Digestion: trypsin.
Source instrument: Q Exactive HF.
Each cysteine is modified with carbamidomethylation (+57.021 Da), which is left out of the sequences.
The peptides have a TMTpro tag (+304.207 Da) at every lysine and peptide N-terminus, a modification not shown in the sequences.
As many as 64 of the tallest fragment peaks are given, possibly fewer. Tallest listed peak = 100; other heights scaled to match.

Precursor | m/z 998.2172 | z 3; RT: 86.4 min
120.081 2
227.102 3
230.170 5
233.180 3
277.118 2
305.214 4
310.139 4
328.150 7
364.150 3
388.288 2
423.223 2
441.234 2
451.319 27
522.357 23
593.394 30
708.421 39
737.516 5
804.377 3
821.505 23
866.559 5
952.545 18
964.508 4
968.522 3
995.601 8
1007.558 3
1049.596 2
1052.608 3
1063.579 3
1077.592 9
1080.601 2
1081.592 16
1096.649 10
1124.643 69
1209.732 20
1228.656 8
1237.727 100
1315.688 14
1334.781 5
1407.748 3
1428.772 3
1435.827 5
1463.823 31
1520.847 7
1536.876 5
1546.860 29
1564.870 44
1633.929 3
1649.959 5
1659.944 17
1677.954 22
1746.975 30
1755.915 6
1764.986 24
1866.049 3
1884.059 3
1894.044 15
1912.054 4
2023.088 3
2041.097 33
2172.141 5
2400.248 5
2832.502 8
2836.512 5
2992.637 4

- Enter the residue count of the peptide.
  It contains 18 residues.

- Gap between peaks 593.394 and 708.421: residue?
  Peak-to-peak difference 115.027; matches aspartate (D), residue mass 115.027.

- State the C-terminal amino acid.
  Lysine [K].

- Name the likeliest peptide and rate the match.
  1. KEEEIPETISFEMLDAAK - very strong

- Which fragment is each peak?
  120.081 is immonium F, 227.102 is internal PE, 277.118 is internal FE, 305.214 is cleaved tag, 310.139 is internal PET-18, 328.150 is internal PET, 364.150 is internal SFE, 441.234 is internal IPET, 451.319 is y1, 522.357 is y2, 593.394 is y3, 708.421 is y4, 737.516 is b1, 821.505 is y5, 866.559 is b2, 952.545 is y6, 995.601 is b3, 1063.579 is y7-18, 1081.592 is y7, 1096.649 is a4, 1124.643 is b4, 1209.732 is a5, 1228.656 is y8, 1237.727 is b5, 1315.688 is y9, 1334.781 is b6, 1428.772 is y10, 1435.827 is a7, 1463.823 is b7, 1536.876 is a8, 1546.860 is b8-18, 1564.870 is b8, 1649.959 is a9, 1659.944 is b9-18, 1677.954 is b9, 1746.975 is b10-18, 1755.915 is y13, 1764.986 is b10, 1884.059 is a11, 1894.044 is b11-18, 1912.054 is b11, 2023.088 is b12-18, 2041.097 is b12, 2172.141 is b13, 2400.248 is b15, 2992.637 is precursor

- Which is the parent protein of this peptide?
  Protein FAM162A (Fam162a, Q4QQV3), residues 80 to 97; it is shared, with other genes numbering 1.

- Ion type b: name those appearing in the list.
  b1, b2, b3, b4, b5, b6, b7, b8, b9, b10, b11, b12, b13 and b15.